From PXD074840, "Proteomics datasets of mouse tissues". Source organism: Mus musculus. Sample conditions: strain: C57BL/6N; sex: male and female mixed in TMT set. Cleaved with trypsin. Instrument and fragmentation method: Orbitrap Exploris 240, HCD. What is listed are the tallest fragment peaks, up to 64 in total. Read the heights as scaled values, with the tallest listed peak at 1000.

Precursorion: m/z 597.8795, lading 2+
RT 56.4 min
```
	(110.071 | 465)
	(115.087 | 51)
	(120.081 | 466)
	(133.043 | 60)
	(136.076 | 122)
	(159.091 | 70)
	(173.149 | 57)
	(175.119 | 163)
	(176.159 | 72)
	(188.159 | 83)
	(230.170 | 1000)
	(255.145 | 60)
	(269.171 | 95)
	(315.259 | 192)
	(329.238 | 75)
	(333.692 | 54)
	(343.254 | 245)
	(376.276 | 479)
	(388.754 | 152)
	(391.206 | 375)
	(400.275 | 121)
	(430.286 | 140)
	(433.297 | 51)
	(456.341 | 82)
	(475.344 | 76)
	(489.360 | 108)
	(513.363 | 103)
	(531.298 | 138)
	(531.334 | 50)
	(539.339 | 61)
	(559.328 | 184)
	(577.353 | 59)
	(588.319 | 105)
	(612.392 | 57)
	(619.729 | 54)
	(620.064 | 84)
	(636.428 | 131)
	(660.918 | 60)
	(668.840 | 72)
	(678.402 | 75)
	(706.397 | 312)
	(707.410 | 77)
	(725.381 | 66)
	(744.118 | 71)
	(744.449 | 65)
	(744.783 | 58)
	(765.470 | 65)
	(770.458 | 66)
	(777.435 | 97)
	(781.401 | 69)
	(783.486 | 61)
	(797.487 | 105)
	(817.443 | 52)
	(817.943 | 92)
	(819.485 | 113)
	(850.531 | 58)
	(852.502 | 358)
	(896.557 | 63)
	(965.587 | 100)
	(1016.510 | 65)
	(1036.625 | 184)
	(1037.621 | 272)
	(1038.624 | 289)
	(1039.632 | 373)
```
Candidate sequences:
1) (tmt)-LLHSLGLGR (tentative, 60%)
Fragment assignments: 175.119 is y1 +R; 852.502 is y8; 343.254 is b1 +(tmt)-L; 456.341 is b2 +L; 850.531 is b6; 315.259 is a1; 110.071 is immonium H; 230.170 is cleaved tag